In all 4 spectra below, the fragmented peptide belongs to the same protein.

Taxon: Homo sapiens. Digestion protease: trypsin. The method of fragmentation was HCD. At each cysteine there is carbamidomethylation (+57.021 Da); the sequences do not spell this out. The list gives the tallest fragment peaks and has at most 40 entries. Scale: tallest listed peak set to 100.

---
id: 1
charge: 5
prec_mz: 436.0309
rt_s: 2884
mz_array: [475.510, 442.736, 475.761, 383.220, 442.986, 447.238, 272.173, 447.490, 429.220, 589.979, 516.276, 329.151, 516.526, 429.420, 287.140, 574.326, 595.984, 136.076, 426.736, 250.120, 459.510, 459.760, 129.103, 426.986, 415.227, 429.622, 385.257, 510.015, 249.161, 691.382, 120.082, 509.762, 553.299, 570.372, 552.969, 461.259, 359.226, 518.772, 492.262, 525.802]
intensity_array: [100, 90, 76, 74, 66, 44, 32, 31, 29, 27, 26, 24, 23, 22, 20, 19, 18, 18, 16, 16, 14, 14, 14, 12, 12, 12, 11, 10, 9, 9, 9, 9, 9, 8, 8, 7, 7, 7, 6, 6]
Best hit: NYIEM[Oxidation]KPHPWFFGKIPR
Reliability: 99%
Peak assignments: 272.173 y(2) | 385.257 y(3) | 570.372 y(5) | 359.226 y(6) 2+ | 525.802 y(8) 2+ | 574.326 y(9) 2+ | 383.220 y(9) 3+ | 691.382 y(11) 2+ | 461.259 y(11) 3+ | 552.969 y(13) 3+ | 595.984 y(14) 3+ | 250.120 a(2) | 120.082 immonium F | 136.076 immonium Y | 553.299 y(13) 3+ isotope

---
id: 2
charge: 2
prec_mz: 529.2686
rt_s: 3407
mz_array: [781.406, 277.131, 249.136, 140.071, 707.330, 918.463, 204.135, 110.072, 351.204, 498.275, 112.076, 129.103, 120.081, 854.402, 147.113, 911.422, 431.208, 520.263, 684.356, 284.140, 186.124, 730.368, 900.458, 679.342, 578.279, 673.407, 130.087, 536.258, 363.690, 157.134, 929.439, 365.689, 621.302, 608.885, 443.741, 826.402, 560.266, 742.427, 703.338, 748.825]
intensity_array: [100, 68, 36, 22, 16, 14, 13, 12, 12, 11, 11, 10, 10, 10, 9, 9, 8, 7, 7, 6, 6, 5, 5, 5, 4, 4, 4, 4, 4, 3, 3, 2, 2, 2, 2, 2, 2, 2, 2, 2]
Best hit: [Acetyl]-PHPWFFGK
Reliability: 99%
Peak assignments: 147.113 y(1) | 204.135 y(2) | 351.204 y(3) | 498.275 y(4) | 684.356 y(5) | 781.406 y(6) | 918.463 y(7) | 140.071 b(1) | 277.131 b(2) | 560.266 b(4) | 707.330 b(5) | 854.402 b(6) | 911.422 b(7) | 129.103 y(1)-H2O | 130.087 y(1)-NH3 | 186.124 y(2)-H2O | 112.076 a(1) | 249.136 a(2) | 679.342 a(5) | 826.402 a(6) | 520.263 prec-H2O 2+ | 284.140 int. PW | 431.208 int. PWF | 578.279 int. PWFF | 110.072 immonium H | 120.081 immonium F

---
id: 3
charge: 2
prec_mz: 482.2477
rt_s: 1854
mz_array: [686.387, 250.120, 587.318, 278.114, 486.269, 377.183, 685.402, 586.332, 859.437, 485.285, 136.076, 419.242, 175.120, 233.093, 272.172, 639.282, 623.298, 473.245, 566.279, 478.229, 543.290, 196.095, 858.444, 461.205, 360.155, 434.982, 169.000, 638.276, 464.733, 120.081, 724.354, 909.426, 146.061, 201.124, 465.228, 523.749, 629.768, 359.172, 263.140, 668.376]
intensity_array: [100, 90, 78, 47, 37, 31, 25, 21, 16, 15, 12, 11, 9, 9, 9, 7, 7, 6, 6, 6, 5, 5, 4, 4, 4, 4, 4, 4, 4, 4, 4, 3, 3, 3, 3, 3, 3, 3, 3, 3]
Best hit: NYVTPVN[Deamidated]R
Reliability: 90%
Peak assignments: 175.120 y(1) | 486.269 y(4) | 587.318 y(5) | 686.387 y(6) | 278.114 b(2) | 377.183 b(3) | 478.229 b(4) | 668.376 y(6)-H2O | 359.172 b(3)-H2O | 360.155 b(3)-NH3 | 461.205 b(4)-NH3 | 250.120 a(2) | 473.245 prec-H2O 2+ | 201.124 int. VT | 263.140 int. YV | 136.076 immonium Y

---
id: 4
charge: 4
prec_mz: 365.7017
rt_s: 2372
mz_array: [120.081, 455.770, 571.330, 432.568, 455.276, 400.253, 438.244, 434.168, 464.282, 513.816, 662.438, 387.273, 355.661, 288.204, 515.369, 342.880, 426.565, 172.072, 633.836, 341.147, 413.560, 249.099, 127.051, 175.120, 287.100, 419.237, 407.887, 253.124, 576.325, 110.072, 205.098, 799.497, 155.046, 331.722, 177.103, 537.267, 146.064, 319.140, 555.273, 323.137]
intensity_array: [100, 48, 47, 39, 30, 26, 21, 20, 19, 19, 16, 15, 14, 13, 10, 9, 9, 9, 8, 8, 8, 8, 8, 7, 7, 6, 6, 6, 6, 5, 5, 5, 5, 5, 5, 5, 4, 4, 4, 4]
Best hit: FGNDVQHFKVLR
Reliability: 99%
Peak assignments: 175.120 y(1) | 288.204 y(2) | 387.273 y(3) | 515.369 y(4) | 662.438 y(5) | 331.722 y(5) 2+ | 799.497 y(6) | 400.253 y(6) 2+ | 464.282 y(7) 2+ | 513.816 y(8) 2+ | 342.880 y(8) 3+ | 571.330 y(9) 2+ | 419.237 y(10) 3+ | 438.244 y(11) 3+ | 205.098 b(2) | 319.140 b(3) | 434.168 b(4) | 537.267 b(9) 2+ | 455.770 y(7)-NH3 2+ | 177.103 a(2) | 172.072 int. GN | 287.100 int. GND | 110.072 immonium H | 120.081 immonium F

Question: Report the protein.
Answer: Growth factor receptor-bound protein 2 (GRB2, P62993).

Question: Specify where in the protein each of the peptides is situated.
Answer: NYIEMKPHPWFFGKIPR (51-67), PHPWFFGK (57-64), FGNDVQHFKVLR (101-112), NYVTPVNR (208-215).

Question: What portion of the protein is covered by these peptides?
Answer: In residues: 37 of 217, or 17%.